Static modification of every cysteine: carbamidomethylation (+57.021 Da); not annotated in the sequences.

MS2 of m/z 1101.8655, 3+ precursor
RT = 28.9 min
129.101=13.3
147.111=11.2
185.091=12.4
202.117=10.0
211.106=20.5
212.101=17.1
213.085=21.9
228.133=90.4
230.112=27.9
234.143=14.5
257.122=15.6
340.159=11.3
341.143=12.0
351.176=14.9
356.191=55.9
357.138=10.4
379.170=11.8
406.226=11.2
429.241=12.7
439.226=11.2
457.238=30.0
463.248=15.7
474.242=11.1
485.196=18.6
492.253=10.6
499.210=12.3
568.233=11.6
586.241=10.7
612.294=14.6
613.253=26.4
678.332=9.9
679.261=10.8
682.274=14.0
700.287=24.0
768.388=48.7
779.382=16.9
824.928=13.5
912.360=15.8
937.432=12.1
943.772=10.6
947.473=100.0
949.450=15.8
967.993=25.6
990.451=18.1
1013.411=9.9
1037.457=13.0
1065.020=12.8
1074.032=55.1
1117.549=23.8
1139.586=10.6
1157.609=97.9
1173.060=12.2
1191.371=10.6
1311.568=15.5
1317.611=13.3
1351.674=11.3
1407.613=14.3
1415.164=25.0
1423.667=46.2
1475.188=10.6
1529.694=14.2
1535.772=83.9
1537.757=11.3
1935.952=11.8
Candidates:
1. VQQTPDGSQQSPDGTQLPSGHPLPATSQGTASK via the M+1 peak [strong]
Modified residues: none | Molecular formula: C137H220N42O53 | Matched intensity: 79% | Protein: 5-aminolevulinate synthase, non-specific, mitochondrial (ALAS1, P13196) | Residues: 75-107 | Organism: Homo sapiens | Measured neutral mass: 3302.575 Da (M+1 peak) | Residues whose order the peaks leave open: V1-Q2, P5-Q10, P12-D13, G14-Q16, P18-S19, G20-H21, P22-L23, P24-A25, S27-Q28, T30-A31
Assignments:
y1 147.111
y2 234.143
y4 406.226
y5 463.248
y7 678.332
y8 779.382
y10 947.473
y10^2 474.242
y12 1157.609
y14 1351.674
y16 1535.772
y16^2 768.388
y17^2 824.928
y20^2 967.993
y22^2 1074.032
y23^2 1117.549
y29^2 1423.667
b2 228.133
b3 356.191
b4 457.238
y1-H2O 129.101
y12-H2O 1139.586
y22-H2O^2 1065.020
y24-NH3^2 1173.060
y29-NH3^2 1415.164
b2-NH3 211.106
b4-H2O 439.226
b14-H2O 1407.613
a4 429.241
int SP 185.091
int QT-CO 202.117
int QT-H2O 212.101
int PD 213.085
int QT 230.112
int QQ 257.122
int PDGS 357.138
int PSGH 379.170
int PDGSQ 485.196
int PDGTQ 499.210
int PDGTQL 612.294
int PDGSQQ 613.253

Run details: Source organism: Homo sapiens. Recorded for this sample: clinical group: histologically normal; time: fetal; material: testis; extract: basic reversed-phase peptide fractionation; method: basic reversed-phase fractionation, LTQ Orbitrap Elite; fraction: 24. Proteolysis was carried out with trypsin. Fragmentation was done with HCD.